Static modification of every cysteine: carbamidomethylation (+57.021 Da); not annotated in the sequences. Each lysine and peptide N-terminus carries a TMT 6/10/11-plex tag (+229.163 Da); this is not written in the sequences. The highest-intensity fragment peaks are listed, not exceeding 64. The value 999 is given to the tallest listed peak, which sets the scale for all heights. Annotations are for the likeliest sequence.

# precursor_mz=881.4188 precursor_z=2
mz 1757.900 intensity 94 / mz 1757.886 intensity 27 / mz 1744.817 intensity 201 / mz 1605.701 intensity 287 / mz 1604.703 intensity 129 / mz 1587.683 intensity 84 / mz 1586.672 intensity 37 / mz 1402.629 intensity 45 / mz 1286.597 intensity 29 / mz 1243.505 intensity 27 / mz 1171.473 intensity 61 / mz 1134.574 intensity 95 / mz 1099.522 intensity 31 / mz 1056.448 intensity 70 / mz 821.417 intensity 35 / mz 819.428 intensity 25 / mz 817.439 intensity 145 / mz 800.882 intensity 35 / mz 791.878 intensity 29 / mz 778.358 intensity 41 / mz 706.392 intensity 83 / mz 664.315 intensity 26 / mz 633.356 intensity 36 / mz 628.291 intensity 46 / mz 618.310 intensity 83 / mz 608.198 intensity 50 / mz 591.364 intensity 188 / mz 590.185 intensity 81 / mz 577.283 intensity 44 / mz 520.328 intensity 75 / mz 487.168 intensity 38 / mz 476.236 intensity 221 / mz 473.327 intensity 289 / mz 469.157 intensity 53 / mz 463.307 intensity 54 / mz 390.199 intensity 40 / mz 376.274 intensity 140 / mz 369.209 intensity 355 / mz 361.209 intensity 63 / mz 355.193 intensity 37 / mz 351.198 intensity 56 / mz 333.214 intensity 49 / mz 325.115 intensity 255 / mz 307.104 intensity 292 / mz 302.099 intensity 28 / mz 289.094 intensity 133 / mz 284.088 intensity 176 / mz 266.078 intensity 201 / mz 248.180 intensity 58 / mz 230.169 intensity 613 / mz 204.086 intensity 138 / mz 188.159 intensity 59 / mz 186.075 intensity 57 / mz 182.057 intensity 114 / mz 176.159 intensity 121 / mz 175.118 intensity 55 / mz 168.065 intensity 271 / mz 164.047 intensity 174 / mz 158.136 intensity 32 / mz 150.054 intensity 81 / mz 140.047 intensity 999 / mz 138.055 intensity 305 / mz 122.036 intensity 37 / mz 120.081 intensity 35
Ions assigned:
- 376.274: y1 +K
- 463.307: y2 +S
- 520.328: y3 +G
- 591.364: y4 +A
- 706.392: y5 +D
- 821.417: y6 +D
- 1286.597: y10
- 361.209: b1 +M
- 476.236: b2 +D
- 577.283: b3 +T
- 664.315: b4 +S
- 778.358: b5 +N
- 1056.448: b7 +YD
- 1171.473: b8 +D
- 333.214: a1
- 230.169: intact tag
First choice: MDTSNYDDAGSK (confidence 0.99)
Modified residues: only the fixed ones; Formula: C67[13C]8H118N16[15N]2O28S; Theoretical neutral mass: 1760.8293 Da; Precursor error: -3.5 ppm; Bonds covered: 11 of 11; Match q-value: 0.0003; From protein: Heme-binding protein 1 (NEMVEDRAFT_v1g111050, A7SAG2); Taxon: Nematostella vectensis; Precursor neutral mass: 1760.823 Da

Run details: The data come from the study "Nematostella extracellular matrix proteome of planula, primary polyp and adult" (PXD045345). Species of origin: Nematostella vectensis. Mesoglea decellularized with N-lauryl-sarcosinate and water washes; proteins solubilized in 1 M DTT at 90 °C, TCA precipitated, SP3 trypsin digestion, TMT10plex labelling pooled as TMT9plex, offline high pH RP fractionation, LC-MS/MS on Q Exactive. Recorded for this sample: material: decellularized mesoglea (extracellular matrix). Cleaved with trypsin. The experiment used Q Exactive as its mass spectrometer.